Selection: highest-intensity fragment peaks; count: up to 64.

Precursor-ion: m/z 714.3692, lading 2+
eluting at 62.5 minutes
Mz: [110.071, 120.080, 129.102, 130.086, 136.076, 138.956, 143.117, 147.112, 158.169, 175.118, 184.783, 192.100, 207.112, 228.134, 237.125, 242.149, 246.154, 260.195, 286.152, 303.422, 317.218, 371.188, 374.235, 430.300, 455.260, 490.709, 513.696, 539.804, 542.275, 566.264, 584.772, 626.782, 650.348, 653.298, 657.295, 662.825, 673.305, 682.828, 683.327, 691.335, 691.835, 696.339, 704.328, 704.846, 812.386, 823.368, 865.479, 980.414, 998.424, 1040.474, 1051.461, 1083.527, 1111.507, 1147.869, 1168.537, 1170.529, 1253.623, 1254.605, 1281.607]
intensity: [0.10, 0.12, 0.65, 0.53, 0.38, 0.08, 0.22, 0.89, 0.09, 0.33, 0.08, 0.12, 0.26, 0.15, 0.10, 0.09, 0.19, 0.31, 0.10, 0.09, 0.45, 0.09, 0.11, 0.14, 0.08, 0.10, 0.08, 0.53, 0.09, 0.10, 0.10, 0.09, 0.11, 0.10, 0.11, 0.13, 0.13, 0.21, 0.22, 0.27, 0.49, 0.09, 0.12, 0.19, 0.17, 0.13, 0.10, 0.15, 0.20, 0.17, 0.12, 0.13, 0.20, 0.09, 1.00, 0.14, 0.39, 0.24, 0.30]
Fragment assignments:
120.080,F immonium
129.102,y1-H2O
130.086,y1-NH3
136.076,Y immonium
147.112,y1
207.112,a2
260.195,y2
317.218,y3
430.300,y4
490.709,b9-H2O²⁺
539.804,y10²⁺
584.772,b11²⁺
865.479,y8
980.414,b9-H2O
998.424,b9
1111.507,b10
1168.537,b11
1253.623,a12
1281.607,b12
Top hit: SFDGRGNYTLGIK (confidence 0.99)
Mods: none | Molecular formula: C63H98N18O20 | Precursor error: +2.4 ppm | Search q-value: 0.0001 | Organism: Bacillus atrophaeus

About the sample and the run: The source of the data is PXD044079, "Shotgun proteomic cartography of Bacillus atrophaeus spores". The origin of the sample is Bacillus atrophaeus ATCC 9372. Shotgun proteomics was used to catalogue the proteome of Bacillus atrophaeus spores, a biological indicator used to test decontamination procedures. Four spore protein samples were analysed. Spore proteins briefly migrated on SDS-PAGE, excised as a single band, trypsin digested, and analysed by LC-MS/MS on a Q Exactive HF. Experimental condition: strain: ATCC 9372; material: spores; extract: SDS-PAGE single band, trypsin digest. The protein sample was treated with trypsin for digestion. Spectra were acquired on Q Exactive HF.